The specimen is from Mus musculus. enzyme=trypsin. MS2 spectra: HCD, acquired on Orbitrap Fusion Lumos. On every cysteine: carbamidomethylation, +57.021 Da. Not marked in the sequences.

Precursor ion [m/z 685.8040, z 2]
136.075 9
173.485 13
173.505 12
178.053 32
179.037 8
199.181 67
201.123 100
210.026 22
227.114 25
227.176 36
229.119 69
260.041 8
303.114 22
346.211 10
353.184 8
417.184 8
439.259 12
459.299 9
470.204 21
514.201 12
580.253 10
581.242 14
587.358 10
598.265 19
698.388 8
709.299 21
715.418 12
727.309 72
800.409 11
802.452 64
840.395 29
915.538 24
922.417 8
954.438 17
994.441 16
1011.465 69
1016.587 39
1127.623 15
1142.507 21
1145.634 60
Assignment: DLMGNIEQNEHA (prob. 99%)
Monoisotopic mass: 1369.5932 Da
Mass error: +0.2 ppm
Matched intensity: 52%
Cleavages seen: 8 of 11
Protein match: Macrophage mannose receptor 1 (Mrc1, Q61830)
Location: 1443-1454
Species: Mus musculus
Stretches of unproven order: D1-L2, N9-E10, H11-A12
Annotation:
136.075 9 ?
173.485 13 ?
173.505 12 ?
178.053 32 ?
179.037 8 ?
199.181 67 ?
201.123 100 a2
210.026 22 ?
227.114 25 y2
227.176 36 ?
229.119 69 b2
260.041 8 ?
303.114 22 int. MGN
346.211 10 ?
353.184 8 ?
417.184 8 b4
439.259 12 ?
459.299 9 ?
470.204 21 y4
514.201 12 b5-NH3
580.253 10 y5-H2O
581.242 14 y5-NH3
587.358 10 ?
598.265 19 y5
698.388 8 ?
709.299 21 y6-H2O
715.418 12 ?
727.309 72 y6
800.409 11 ?
802.452 64 ?
840.395 29 y7
915.538 24 ?
922.417 8 ?
954.438 17 y8
994.441 16 y9-NH3
1011.465 69 y9
1016.587 39 ?
1127.623 15 ?
1142.507 21 y10
1145.634 60 ?